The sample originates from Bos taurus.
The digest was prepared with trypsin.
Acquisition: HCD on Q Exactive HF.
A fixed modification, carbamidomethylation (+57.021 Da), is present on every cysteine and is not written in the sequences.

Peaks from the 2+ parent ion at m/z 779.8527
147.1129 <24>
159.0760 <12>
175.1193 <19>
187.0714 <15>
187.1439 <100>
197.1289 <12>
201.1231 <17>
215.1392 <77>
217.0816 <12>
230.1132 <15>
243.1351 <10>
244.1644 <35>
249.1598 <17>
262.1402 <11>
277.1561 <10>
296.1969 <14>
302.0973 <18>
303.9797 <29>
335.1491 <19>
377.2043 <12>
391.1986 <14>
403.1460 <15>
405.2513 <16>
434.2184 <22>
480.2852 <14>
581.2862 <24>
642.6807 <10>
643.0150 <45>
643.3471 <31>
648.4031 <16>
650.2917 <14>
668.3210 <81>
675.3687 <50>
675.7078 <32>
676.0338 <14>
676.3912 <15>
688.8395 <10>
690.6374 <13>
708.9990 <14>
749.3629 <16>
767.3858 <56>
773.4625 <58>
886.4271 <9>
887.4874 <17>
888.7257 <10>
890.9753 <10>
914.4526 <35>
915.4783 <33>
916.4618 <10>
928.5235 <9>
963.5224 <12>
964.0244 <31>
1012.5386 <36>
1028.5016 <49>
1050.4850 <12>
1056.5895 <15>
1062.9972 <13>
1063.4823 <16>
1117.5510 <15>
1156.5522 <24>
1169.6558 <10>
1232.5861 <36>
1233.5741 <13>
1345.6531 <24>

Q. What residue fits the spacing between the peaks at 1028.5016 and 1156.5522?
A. The difference is 128.0506, which corresponds to glutamine (Q), residue mass 128.0586.

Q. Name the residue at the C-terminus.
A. Arginine (R).

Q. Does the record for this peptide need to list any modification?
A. The answer is no.

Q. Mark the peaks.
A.
m/z 175.1193: y1
m/z 335.1491: y2
m/z 434.2184: y3
m/z 581.2862: y4
m/z 668.3210: y5
m/z 767.3858: y6
m/z 914.4526: y7
m/z 1028.5016: y8
m/z 1156.5522: y9
m/z 187.0714: b2
m/z 302.0973: b3
m/z 403.1460: b4
m/z 159.0760: a2

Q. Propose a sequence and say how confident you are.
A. DADTQNFVSFVCR
Match confidence: confident

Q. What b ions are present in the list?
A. b2, b3 and b4.

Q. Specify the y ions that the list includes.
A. y1, y2, y3, y4, y5, y6, y7, y8 and y9.

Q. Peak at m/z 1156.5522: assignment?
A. Peak m/z 1156.5522 -> y9: the last 9 residues (QNFVSFVCR), charge 1+.

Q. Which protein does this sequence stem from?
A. Enoyl-CoA delta isomerase 1, mitochondrial (DCI, Q2NL38), residues 272 to 284.